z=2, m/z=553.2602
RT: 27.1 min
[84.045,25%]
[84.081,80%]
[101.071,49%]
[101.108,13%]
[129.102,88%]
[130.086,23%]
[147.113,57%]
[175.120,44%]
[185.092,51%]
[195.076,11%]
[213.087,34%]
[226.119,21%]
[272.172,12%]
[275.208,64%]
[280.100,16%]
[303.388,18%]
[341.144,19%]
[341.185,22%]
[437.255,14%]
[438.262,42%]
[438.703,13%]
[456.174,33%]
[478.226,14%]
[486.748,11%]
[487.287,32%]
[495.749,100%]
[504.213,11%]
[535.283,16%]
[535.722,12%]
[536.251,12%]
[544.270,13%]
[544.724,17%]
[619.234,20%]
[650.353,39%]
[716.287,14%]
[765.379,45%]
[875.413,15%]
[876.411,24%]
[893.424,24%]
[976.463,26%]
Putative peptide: DPQDYPDKK (prob. 0.99)
Monoisotopic mass: 1104.5088 Da
Error: -2.6 ppm
Bonds covered: 8 of 8
Species: Homo sapiens
Precursor neutral mass: 1104.506 Da
Fragment assignments: y8++ 495.749, y1-H2O+ 129.102, imm(K-NH3) 84.081, y2+ 275.208, y1+ 147.113, a2+ 185.092, imm(Q) 101.071, y6+ 765.379, y5+ 650.353, b2+ 213.087, b4+ 456.174, y4+ 487.287, imm(Q-NH3) 84.045, y7+ 893.424, y7-NH3+ 876.411, y1-NH3+ 130.086, int PDK 341.185, int PQ 226.119, b5+ 619.234, b3+ 341.144, y7-H2O+ 875.413, b6+ 716.287, y7-NH3++ 438.703, imm(K) 101.108, y8-H2O++ 486.748, b2-H2O+ 195.076

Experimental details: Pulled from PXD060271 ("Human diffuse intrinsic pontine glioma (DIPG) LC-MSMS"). Sample species: Homo sapiens. The proteins underwent trypsin digestion. Acquisition: HCD on Q Exactive HF.